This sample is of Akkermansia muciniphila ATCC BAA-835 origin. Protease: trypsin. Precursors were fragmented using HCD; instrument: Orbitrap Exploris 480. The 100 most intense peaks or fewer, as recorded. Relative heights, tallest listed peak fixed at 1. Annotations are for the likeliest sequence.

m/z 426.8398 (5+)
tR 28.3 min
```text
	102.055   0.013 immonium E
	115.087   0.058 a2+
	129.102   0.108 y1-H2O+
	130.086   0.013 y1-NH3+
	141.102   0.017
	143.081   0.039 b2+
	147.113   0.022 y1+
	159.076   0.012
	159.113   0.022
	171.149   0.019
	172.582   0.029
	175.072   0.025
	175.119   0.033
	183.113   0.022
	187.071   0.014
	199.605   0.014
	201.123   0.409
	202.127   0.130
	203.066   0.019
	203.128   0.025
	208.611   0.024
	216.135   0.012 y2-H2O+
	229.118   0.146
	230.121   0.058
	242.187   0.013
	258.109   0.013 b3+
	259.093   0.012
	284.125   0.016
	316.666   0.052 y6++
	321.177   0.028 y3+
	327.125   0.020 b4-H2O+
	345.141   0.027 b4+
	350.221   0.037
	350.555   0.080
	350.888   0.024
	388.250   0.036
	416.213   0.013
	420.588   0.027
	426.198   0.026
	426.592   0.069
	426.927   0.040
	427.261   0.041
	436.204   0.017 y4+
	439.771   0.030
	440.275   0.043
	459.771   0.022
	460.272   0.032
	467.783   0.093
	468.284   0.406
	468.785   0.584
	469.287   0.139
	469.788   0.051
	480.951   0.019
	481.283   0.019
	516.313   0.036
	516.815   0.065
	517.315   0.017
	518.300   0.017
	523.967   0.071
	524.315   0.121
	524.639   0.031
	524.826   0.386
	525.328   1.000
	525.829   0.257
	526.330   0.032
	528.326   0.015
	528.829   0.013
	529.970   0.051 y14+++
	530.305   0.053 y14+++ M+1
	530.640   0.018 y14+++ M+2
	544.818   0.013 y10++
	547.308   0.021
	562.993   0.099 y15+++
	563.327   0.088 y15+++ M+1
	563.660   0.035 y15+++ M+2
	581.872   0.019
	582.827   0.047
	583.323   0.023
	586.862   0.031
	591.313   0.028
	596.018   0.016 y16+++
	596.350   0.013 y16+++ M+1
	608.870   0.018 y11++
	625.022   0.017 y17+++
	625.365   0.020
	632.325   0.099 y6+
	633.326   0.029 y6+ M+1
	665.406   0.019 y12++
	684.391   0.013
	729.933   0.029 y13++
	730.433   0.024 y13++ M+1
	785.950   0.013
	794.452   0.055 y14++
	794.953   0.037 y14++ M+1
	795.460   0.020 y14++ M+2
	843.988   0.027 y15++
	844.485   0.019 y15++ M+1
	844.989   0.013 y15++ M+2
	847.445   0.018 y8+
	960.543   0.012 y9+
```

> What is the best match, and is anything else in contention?
AADSVVEELKKISKPVDSSK
Probability: 99%
Not ruled out: none

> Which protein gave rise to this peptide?
Chaperonin GroEL (groEL, B2UKV8), residues 122 to 141.

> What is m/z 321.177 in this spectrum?
What appears at m/z 321.177 is y3+, namely the last 3 residues (SSK), charge 1+.